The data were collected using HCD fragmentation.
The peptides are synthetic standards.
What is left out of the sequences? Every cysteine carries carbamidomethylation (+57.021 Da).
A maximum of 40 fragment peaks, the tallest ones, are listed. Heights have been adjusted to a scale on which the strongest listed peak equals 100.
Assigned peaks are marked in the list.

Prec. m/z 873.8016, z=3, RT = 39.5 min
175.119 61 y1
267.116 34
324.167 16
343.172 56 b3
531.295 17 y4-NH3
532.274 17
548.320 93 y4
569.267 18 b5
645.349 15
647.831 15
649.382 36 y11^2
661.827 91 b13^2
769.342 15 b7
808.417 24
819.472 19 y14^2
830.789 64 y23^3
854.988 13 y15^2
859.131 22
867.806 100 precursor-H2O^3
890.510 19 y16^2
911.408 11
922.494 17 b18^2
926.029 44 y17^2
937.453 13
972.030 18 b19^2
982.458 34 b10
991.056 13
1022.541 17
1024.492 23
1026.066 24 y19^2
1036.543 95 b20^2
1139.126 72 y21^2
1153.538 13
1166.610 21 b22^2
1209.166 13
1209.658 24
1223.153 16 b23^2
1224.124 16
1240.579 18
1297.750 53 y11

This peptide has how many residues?
Residue count: 24.

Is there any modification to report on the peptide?
No.

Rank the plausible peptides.
EGRPEAEAAAPSRPPTLLVEPYLR
Estimated confidence: 99%